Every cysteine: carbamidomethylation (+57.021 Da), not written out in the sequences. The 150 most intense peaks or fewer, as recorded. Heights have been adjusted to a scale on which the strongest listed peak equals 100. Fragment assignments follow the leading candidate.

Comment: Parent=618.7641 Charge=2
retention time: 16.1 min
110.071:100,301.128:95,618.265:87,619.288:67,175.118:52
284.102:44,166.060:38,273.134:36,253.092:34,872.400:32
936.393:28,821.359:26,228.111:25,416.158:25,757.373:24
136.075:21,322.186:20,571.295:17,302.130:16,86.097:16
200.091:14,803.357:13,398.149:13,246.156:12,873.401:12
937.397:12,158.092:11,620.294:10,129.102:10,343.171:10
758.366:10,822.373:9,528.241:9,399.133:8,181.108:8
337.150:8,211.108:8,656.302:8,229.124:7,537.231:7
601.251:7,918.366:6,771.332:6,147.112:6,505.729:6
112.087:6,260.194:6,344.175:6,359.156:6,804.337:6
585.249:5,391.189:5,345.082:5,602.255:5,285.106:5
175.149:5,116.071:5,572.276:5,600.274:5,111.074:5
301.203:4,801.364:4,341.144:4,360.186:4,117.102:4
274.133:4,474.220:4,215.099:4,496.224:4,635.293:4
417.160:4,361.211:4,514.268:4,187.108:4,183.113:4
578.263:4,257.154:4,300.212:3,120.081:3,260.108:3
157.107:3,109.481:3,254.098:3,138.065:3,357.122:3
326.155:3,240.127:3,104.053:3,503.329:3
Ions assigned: 175.12 is y1, 246.16 is y2, 578.26 is y5, 635.29 is y6, 821.36 is y7, 936.39 is y8, 537.23 is y9^2, 301.13 is b2, 416.16 is b3, 157.11 is y1-H2O, 158.09 is y1-NH3, 343.17 is y3-NH3, 514.27 is y5-CH4SO, 571.30 is y6-CH4SO, 757.37 is y7-CH4SO, 804.34 is y7-NH3, 872.40 is y8-CH4SO, 398.15 is b3-H2O, 273.13 is a2, 253.09 is int(HD), 104.05 is immonium M, 110.07 is immonium H, 112.09 is immonium R-NH3, 136.08 is immonium Y, 111.07 is immonium H+i, 254.10 is int(HD)+i, 302.13 is b2+i, 417.16 is b3+i, 873.40 is y8-CH4SO+i, 937.40 is y8+i
Possible sequences:
1. YHDWGAM[Oxidation]NAR: 0.99
PTMs: oxidation on M7; Error: -0.4 ppm; Bonds covered: 7 of 9; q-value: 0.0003; Order not fixed by the main ion series: A6-N8

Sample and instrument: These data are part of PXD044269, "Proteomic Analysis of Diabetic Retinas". The analysed material came from Mus musculus. Proteolysis was carried out with trypsin. Spectra were acquired by HCD fragmentation; the instrument was LTQ Orbitrap Velos.